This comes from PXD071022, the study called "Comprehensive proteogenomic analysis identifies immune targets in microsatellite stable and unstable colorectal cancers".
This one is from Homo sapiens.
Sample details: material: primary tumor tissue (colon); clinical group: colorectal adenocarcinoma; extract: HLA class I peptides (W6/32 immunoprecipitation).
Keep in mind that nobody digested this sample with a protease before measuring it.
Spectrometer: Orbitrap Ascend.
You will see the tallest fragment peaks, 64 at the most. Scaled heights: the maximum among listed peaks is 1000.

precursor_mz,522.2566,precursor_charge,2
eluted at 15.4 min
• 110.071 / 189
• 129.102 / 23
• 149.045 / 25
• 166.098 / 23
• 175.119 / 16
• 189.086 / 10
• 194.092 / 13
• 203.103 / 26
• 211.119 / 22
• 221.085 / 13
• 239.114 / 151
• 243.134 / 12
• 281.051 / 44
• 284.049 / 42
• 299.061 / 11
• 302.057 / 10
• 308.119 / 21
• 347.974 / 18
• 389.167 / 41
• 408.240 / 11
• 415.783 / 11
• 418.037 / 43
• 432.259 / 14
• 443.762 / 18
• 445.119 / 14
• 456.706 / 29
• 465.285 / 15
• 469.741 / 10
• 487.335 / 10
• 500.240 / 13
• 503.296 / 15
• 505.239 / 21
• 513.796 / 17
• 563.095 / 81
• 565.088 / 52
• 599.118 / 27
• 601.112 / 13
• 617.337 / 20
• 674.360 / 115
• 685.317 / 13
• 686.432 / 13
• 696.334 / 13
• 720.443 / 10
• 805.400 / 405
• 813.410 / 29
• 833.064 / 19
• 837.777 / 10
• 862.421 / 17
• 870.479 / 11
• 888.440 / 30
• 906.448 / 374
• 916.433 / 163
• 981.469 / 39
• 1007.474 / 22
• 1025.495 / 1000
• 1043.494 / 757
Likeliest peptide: HTMGNATVGR
ID confidence: 99%
Modified residues: none; Monoisotopic mass: 1042.4978 Da; Error: +0.8 ppm; Explained intensity: 32%; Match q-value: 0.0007; Precursor neutral mass: 1042.499 Da
Annotation:
175.119: y1
432.259: y4
503.296: y5
617.337: y6
674.360: y7
805.400: y8
906.448: y9
239.114: b2
888.440: y9-H2O
211.119: a2
110.071: imm H